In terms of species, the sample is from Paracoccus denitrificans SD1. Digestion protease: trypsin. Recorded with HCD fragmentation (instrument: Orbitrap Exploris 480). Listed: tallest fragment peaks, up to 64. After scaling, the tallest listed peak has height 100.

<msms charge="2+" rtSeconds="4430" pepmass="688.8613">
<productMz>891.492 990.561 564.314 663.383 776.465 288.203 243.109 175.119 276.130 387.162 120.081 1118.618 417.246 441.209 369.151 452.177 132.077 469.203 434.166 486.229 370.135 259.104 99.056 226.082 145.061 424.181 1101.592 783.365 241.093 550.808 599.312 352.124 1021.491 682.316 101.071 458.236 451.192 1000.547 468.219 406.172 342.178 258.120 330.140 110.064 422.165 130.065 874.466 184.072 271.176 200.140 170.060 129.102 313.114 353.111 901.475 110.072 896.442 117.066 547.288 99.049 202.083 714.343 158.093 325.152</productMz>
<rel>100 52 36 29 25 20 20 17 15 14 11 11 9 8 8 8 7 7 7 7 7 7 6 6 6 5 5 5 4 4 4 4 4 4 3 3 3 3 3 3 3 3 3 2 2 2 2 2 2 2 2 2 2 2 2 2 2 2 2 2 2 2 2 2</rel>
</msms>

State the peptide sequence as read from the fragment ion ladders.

Neutral mass 1375.708 Da (precursor m/z 688.8613, 2+).

For the y series, read from the C-terminus and start from water plus a proton (19.018):
y1 175.119: +156.101 = R
y2 288.203: +113.084 = L/I
y3 417.246: +129.043 = E
y4 564.314: +147.068 = F
y5 663.383: +99.069 = V
y6 776.465: +113.082 = L/I
y7 891.492: +115.027 = D
y8 990.561: +99.069 = V
y9 1118.618: +128.057 = Q
Step from the final y ion to the whole peptide (MH+): 258.10 = perhaps E + E

b series (read from the N-terminus; start 1.007, a proton):
b2 145.061: +144.054 = a gap that may be G + S (this step gives no order)
b3 259.104: +114.043 = N
b4 387.162: +128.058 = Q
b5 486.229: +99.067 = V
b7 714.343: +228.114 = a gap that may be D + L/I, or E + V (this step gives no order)

Putting the steps together: [144.054]NQVDLVFELR. This is not a full sequence. Leu and Ile weigh the same, so both are written L.

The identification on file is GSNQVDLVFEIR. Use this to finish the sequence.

GS weighs 144.053, for the gap of 144.054.
The whole peptide comes to 1375.710 Da, against 1375.708 measured.

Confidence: 0.99
Interpreted peaks: immonium Q 101.071, a2 117.066, immonium F 120.081, b2 145.061, y1-NH3 158.093, y1 175.119, int SN-H2O 184.072, int SN 202.083, b3-H2O 241.093, int NQ 243.109, b3 259.104, y2-NH3 271.176, y2 288.203, int SNQ 330.140, int NQV 342.178, b4-H2O 369.151, b4-NH3 370.135, b4 387.162, y3 417.246, a5 458.236, b5-H2O 468.219, b5-NH3 469.203, b5 486.229, y4-NH3 547.288, y9-H2O²⁺ 550.808, y4 564.314, y5 663.383, b7 714.343, y6 776.465, y7-NH3 874.466, y7 891.492, y8 990.561, y9-NH3 1101.592, y9 1118.618